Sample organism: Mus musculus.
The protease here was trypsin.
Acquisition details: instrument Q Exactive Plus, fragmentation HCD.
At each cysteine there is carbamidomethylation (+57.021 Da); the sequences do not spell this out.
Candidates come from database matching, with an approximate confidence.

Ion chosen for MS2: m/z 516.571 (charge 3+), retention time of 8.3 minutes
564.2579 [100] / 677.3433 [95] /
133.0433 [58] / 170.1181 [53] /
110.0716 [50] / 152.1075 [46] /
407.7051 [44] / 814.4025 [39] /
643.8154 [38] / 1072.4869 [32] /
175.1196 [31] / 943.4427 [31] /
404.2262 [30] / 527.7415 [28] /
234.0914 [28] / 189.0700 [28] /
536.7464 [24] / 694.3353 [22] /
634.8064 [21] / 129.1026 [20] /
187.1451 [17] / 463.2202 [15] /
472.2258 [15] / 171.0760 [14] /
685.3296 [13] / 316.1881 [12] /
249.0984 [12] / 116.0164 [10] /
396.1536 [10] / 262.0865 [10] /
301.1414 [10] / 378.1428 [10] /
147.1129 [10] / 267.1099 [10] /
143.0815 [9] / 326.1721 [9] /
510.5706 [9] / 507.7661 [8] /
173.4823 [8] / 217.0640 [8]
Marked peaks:
m/z 110.0716: H immonium
m/z 133.0433: a1
m/z 175.1196: y1
m/z 234.0914: a2
m/z 249.0984: int. EH-H2O
m/z 262.0865: b2
m/z 267.1099: int. EH
m/z 316.1881: int. TK[hydroxyisobutyryl]
m/z 378.1428: int. EEH-H2O
m/z 396.1536: int. EEH
m/z 404.2262: y3
m/z 407.7051: y6^2+
m/z 463.2202: y7-H2O^2+
m/z 472.2258: y7^2+
m/z 510.5706: prec-H2O^3+
m/z 527.7415: y8-H2O^2+
m/z 536.7464: y8^2+
m/z 564.2579: y4
m/z 634.8064: y9-H2O^2+
m/z 643.8154: y9^2+
m/z 677.3433: y5
m/z 685.3296: y10-H2O^2+
m/z 694.3353: y10^2+
m/z 814.4025: y6
m/z 943.4427: y7
m/z 1072.4869: y8
Ranking: {"CTK[hydroxyisobutyryl]EEHLCTQR": "90%"}
Modifications: hydroxyisobutyrylation on K3; Elemental formula: C61H102N20O23S2; Cleavages seen: 9 of 10; Measured neutral mass: 1546.691 Da